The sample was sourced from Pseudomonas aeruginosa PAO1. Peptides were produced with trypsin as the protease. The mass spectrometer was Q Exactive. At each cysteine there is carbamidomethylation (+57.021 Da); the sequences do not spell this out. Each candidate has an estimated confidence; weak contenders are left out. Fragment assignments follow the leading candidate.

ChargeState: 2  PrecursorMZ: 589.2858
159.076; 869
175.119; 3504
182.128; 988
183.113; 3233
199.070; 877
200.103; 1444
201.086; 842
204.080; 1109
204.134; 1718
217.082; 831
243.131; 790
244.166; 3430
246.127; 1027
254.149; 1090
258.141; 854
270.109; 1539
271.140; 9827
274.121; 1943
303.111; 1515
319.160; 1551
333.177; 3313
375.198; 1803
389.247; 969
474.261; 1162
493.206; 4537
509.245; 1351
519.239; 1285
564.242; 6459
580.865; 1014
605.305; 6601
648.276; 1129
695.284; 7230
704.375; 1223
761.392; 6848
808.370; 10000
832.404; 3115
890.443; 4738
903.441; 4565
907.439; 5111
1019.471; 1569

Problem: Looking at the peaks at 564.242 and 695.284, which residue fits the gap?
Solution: The gap comes to 131.042. The residue that fits is methionine (M), residue mass 131.040.

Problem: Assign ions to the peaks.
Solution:
333.177,y3 +GEK
493.206,y4 +C
564.242,y5 +A
695.284,y6 +M
808.370,y7 +L
907.439,y8 +V
271.140,b3 +AAQ
258.141,y2-H2O
509.245,y9-H2O 2+
200.103,int AQ

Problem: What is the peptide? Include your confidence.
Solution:
* AAQVLMACGEK	almost certain, 99%
Likely co-fragmented peptide: ASEEGVMVAER (2+), giving b2 159.076, y1 175.119, y3 375.198, y5 605.305, y6 704.375, y7 761.392, y8 890.443